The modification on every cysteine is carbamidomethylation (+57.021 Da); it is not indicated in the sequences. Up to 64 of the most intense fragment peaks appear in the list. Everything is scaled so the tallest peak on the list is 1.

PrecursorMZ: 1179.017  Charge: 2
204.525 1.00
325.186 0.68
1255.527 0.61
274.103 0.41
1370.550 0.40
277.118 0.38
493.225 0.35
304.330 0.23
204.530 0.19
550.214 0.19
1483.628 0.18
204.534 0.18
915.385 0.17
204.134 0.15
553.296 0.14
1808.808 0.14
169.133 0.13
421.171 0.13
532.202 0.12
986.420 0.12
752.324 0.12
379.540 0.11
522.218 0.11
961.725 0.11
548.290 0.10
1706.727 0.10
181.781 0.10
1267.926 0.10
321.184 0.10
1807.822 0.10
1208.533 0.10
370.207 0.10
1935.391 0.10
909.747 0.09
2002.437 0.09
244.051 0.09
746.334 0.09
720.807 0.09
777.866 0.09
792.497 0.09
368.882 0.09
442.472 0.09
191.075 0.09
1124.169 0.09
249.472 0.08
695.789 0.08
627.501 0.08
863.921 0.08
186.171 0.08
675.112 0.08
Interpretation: SGEFEPVQLDGPDAYCVDSSGK
Assignment confidence: confident, 99%
Formula: C100H149N25O39S | Calculated monoisotopic mass: 2356.0165 Da | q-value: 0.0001 | Observed mass: 2356.019 Da | Residues whose order the peaks leave open: S1-E3, P6-V7, G11-D13, C16-V17, D18-S20, G21-K22
Fragment annotation:
* 325.19 = int. PVQ
* 1255.53 = y12+
* 274.10 = b3+
* 1370.55 = y13+
* 493.23 = y5+
* 550.21 = b5+
* 1483.63 = y14+
* 915.39 = y8+
* 204.13 = y2+
* 553.30 = int. PVQLD
* 421.17 = b4+
* 532.20 = b5-H2O+
* 986.42 = y9+
* 752.32 = y7+
* 522.22 = a5+
* 1807.82 = y17+
* 746.33 = b7+

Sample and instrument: Protease: trypsin. MS instrument: Q Exactive.